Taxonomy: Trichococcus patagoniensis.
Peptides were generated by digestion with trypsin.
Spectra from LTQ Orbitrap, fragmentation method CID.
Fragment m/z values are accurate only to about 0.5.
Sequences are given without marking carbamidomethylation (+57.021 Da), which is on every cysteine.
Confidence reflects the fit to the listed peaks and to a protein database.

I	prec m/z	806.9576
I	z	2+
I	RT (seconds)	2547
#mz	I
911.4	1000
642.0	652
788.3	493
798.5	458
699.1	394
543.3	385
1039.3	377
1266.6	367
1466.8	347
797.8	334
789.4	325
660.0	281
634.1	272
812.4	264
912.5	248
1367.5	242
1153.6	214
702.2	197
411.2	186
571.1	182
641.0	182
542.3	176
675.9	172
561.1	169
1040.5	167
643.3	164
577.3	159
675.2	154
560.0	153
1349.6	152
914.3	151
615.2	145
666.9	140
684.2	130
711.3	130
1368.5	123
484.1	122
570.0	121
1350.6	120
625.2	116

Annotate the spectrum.
  542.3 a5
  570.0 b5
  577.3 b10(2+)
  684.2 y6-H2O or b12(2+)
  699.1 b6
  702.2 y6
  797.8 parent-H2O(2+)
  812.4 b7
  911.4 b8
  912.5 b8+i
  914.3 y8
  1039.3 b9
  1153.6 b10
  1266.6 b11
  1349.6 b12-H2O
  1350.6 b12-H2O+i
  1367.5 b12
  1368.5 b12+i
  1466.8 b13

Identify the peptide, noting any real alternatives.
RDALNELVQNLTVK - 99%

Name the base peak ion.
Ion: b8. m/z: 911.4. Corresponds to the first 8 residues (RDALNELV), charge 1+.

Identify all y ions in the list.
y6 and y8.

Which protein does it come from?
Chaperone protein DnaK (dnaK, A0A2T5ILN3), residues 559 to 572.